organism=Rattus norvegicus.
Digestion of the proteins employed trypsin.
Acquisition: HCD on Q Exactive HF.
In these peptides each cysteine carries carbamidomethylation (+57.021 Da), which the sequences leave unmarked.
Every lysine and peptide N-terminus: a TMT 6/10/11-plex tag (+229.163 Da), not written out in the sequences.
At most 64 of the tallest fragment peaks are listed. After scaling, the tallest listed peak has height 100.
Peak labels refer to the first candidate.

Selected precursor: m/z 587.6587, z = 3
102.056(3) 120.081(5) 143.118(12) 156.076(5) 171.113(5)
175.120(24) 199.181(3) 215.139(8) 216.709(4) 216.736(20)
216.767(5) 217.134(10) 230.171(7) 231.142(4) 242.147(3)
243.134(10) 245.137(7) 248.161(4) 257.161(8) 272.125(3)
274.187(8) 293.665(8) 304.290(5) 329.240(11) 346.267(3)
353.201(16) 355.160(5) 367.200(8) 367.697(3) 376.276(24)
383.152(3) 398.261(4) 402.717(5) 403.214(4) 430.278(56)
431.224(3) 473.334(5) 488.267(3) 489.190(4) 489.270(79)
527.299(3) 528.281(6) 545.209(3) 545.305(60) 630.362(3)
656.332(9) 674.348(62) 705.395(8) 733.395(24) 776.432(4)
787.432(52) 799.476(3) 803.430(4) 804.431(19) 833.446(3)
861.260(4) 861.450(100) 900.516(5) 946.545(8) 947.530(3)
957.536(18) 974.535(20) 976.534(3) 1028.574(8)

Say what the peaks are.
immonium E 102.06; immonium F 120.08; internal GI-CO 143.12; internal GI 171.11; y(1) 175.12; internal LE-CO 215.14; intact tag 230.17; internal LE 243.13; y(2)-NH3 257.16; internal N[+0.9840]GV 272.13; y(2) 274.19; b(1) 329.24; y(4) 430.28; b(2) 489.27; y(5)-NH3 528.28; y(5) 545.31; y(6)-H2O 656.33; y(6) 674.35; a(4) 705.40; b(4) 733.40; a(5) 776.43; y(7) 787.43; b(5) 804.43; b(6) 861.45; y(8) 900.52; a(7) 946.55; y(9) 957.54; b(7) 974.54; y(10) 1028.57

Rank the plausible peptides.
1. VCPFAGILEN[+0.9840]GVVR (prob. 99%)

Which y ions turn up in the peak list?
y1, y2, y4, y5, y6, y7, y8, y9 and y10.

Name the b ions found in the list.
b1, b2, b4, b5, b6 and b7.

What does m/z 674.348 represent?
Ion y(6) is the peak at m/z 674.348: the last 6 residues (ENGVVR), charge 1+.